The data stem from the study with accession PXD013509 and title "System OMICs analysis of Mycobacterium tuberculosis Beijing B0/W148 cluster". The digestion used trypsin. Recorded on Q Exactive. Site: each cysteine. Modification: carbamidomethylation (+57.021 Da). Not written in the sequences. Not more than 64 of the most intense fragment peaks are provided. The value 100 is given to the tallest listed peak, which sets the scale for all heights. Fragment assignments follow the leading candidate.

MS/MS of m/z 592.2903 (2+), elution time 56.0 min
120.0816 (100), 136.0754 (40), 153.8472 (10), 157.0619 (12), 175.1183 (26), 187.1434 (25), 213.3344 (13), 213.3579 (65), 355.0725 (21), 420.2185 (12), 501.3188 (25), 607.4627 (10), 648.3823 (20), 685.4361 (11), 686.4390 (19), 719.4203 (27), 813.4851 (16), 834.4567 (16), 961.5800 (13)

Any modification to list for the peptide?
The answer is no.

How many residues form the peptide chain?
Length: 11 residues.

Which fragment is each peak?
175.1183 (y1), 501.3188 (y5), 648.3823 (y6), 719.4203 (y7), 834.4567 (y8), 120.0816 (F immonium)

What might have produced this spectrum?
SDFDAFAAIAR
Confidence: confident, 99%